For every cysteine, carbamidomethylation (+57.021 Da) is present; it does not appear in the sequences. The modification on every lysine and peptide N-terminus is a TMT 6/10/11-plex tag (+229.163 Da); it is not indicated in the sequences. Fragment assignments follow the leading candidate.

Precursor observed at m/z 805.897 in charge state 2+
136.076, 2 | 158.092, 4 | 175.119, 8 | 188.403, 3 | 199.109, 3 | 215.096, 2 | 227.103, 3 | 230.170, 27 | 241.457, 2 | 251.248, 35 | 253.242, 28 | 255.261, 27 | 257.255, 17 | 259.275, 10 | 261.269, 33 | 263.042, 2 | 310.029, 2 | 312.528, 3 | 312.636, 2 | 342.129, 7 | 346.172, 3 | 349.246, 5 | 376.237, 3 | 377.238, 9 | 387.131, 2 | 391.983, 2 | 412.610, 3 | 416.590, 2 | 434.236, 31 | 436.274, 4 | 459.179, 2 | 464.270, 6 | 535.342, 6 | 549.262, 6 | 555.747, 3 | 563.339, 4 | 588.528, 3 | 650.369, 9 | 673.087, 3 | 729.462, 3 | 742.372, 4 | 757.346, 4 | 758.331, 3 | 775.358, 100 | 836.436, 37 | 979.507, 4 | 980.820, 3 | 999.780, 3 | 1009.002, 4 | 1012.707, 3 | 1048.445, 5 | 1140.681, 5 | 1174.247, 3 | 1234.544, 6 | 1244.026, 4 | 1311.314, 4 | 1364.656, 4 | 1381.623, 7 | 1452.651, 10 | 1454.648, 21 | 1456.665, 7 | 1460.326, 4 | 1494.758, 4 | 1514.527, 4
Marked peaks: 175.119 = y1 +R; 434.236 = y4 +ATS; 549.262 = y5 +D; 775.358 = y7 +PE; 1048.445 = y10 +SAD; 1234.544 = y12 +SV; 377.238 = b1 +F; 464.270 = b2 +S; 563.339 = b3 +V; 650.369 = b4 +S; 836.436 = b6 +AD; 158.092 = y1-17; 346.172 = y3-17; 757.346 = y7-18; 758.331 = y7-17; 349.246 = a1; 436.274 = a2; 535.342 = a3; 199.109 = PE-28 internal; 227.103 = PE internal; 342.129 = DPE internal; 230.170 = tag ion
Putative peptide: FSVSADPEDATSR 0.99
Mods: only the fixed ones; Formula: C65[13C]4H108N17[15N]O26; Theoretical neutral mass: 1609.7787 Da; Bonds covered: 8 of 12; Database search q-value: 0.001; Protein match: Sperm flagellar protein 2 (MGAL_10B022787, A0A8B6BJV7); Protein's organism: Mytilus galloprovincialis; Residues whose order the peaks leave open: A5-D6, P7-E8, A10-S12

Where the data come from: The sample is from Mytilus galloprovincialis. Sample details: run type: fraction series; material: gills; mixed conditions: control, solvent control (acetone) and TDCPP 10 µg/L at 7 and 28 days; extract: high pH reversed-phase peptide fraction; fraction: fraction 2. Proteins were digested with trypsin. Acquisition instrument: LTQ Orbitrap Elite.